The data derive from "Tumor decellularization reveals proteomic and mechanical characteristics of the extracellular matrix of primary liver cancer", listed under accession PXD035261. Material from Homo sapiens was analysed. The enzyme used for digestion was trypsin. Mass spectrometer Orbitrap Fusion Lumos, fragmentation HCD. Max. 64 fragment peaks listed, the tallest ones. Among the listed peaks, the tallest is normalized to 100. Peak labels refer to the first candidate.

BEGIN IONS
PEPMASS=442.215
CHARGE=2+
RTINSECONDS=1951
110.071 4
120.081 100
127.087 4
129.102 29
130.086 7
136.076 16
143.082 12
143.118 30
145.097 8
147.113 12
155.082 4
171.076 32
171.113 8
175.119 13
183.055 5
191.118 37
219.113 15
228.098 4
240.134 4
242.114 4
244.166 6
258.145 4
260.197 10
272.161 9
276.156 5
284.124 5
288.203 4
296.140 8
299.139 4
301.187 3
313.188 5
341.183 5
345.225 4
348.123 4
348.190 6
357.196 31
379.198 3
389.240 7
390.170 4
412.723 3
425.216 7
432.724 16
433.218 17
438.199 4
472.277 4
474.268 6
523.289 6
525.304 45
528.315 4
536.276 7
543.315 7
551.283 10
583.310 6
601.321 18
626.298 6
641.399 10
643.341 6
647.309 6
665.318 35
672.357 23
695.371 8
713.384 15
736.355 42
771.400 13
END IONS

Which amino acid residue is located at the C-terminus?
K (lysine).

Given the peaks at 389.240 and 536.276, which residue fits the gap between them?
That is a gap of 147.036, so it matches methionine (M) with oxidation (residue mass 147.035).

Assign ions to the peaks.
120.081 (imm(F)) | 736.355 (y6) | 191.118 (a2) | 665.318 (y5) | 129.102 (y1-H2O) | 672.357 (y6-CH4SO) | 601.321 (y5-CH4SO) | 219.113 (b2) | 147.113 (y1) | 536.276 (y4) | 389.240 (y3) | 130.086 (y1-NH3) | 647.309 (y5-H2O) | 276.156 (y2) | 258.145 (y2-H2O) | 472.277 (y4-CH4SO) | 390.170 (Q(deam)M(ox)L internal) | 348.123 (AQ(deam)M(ox) internal)

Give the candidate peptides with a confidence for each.
FAQ(deam)M(ox)LEK
Certainty: firm, 99%

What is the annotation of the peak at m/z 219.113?
m/z 219.113: b2, the first 2 residues (FA), charge 1+.